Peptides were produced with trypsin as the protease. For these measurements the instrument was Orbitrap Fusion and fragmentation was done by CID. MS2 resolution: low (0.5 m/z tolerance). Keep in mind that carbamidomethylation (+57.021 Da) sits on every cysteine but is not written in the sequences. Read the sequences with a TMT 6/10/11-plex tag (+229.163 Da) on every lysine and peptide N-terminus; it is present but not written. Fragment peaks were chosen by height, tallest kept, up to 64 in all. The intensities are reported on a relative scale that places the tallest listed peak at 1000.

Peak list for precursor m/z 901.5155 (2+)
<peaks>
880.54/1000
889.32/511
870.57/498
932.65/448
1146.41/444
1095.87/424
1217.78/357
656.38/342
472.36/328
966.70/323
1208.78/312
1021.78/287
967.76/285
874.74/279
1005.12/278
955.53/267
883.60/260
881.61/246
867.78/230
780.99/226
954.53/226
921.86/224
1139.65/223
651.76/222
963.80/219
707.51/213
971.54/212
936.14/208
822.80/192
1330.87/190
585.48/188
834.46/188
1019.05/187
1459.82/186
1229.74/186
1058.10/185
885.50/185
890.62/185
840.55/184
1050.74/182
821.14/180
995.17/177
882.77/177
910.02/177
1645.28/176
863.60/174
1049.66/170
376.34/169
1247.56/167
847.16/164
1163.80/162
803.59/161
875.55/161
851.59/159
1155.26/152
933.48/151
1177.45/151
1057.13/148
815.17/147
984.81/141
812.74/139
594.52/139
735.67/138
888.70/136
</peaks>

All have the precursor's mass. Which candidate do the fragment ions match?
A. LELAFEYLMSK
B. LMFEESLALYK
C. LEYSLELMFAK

A - LELAFEYLMSK. b and y ion matches: 15 for A, 3 for B and 7 for C.

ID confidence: 99%
Explained peaks: 376.34 y1, 472.36 b2, 585.48 b3, 594.52 y3, 656.38 b4, 707.51 y4, 803.59 b5, 870.57 y5, 932.65 b6, 933.48 b6 13C, 1095.87 b7, 1146.41 y7, 1208.78 b8, 1217.78 y8, 1330.87 y9, 1459.82 y10